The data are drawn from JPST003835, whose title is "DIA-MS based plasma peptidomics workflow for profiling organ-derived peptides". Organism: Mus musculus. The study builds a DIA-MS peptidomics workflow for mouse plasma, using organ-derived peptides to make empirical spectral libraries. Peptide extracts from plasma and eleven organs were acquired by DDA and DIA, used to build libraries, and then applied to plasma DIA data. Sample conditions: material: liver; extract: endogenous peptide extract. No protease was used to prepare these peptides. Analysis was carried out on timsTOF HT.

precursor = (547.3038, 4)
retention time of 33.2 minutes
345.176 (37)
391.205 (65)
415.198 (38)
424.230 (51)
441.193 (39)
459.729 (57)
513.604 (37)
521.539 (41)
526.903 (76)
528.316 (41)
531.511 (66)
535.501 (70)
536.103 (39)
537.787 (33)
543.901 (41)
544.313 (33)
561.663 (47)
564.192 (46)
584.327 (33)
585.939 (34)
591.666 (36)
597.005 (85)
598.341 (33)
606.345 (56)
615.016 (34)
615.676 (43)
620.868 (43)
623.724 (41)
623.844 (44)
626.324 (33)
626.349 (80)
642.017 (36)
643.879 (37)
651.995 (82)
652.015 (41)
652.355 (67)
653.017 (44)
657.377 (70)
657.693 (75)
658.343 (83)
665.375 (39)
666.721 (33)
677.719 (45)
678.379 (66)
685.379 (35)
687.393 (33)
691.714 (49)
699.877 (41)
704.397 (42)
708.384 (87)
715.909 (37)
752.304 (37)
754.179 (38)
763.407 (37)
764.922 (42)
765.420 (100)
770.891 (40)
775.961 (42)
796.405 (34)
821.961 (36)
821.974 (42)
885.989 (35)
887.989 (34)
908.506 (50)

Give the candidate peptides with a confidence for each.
{"SKEAEILEVLRHPKDWVH": "99%"}

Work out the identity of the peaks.
345.176: b(3), 391.205: y(6)++, 459.729: y(7)++, 537.787: y(8)++, 544.313: b(14)+++, 626.349: b(11)-NH3++, 657.693: y(16)+++, 658.343: b(6), 699.877: y(11)-NH3++, 708.384: y(11)++, 764.922: y(12)++, 885.989: y(14)++

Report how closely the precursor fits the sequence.
Error in ppm: +9.9 (calculated m/z 547.2984).

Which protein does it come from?
Oxygen-dependent coproporphyrinogen-III oxidase, mitochondrial (Cpox, P36552), residues 426 to 443.